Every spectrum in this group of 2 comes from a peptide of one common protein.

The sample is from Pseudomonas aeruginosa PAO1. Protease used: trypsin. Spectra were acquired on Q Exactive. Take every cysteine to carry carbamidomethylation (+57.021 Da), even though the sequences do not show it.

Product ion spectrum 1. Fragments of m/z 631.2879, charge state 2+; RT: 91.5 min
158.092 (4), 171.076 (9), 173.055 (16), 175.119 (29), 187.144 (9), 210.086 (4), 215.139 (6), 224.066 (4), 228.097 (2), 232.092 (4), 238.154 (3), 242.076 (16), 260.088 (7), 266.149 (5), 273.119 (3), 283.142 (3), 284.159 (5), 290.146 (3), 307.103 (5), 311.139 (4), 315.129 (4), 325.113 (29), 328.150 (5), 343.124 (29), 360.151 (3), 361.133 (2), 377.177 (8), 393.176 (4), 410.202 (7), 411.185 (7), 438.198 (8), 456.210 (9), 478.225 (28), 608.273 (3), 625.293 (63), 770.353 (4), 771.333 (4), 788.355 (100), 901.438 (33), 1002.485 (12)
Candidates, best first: {"DGSTLYFTSDR": 0.99}
What each peak is:
mz,ion
158.092,y1-NH3
173.055,b2
175.119,y1
187.144,int TL-CO
215.139,int TL
232.092,a3
242.076,b3-H2O
260.088,b3
273.119,y2-NH3
283.142,int YF-CO
290.146,y2
311.139,int YF
343.124,b4-H2O
360.151,y3-NH3
361.133,b4
377.177,y3
456.210,b5-H2O
478.225,y4
625.293,y5
771.333,y6-NH3
788.355,y6
901.438,y7
1002.485,y8

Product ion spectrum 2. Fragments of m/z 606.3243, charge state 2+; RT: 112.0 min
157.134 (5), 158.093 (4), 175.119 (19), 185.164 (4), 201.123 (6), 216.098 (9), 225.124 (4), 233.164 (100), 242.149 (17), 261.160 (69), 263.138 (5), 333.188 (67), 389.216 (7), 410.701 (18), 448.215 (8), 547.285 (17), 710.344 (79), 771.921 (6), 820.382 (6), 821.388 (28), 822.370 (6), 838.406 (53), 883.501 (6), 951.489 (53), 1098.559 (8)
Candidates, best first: {"IFIQYVDTGR": 0.99}
What each peak is:
mz,ion
158.093,y1-NH3
175.119,y1
233.164,a2
242.149,int IQ
261.160,b2
263.138,int YV
333.188,y3
389.216,int FIQ
410.701,y7-H2O²⁺
448.215,y4
547.285,y5
710.344,y6
838.406,y7
951.489,y8
1098.559,y9

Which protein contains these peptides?
Tol-Pal system protein TolB (tolB, P50601).

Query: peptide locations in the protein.
IFIQYVDTGR (225-234), DGSTLYFTSDR (297-307).

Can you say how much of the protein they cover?
Of the 432 residues in the protein, the peptides cover 21, or 5%.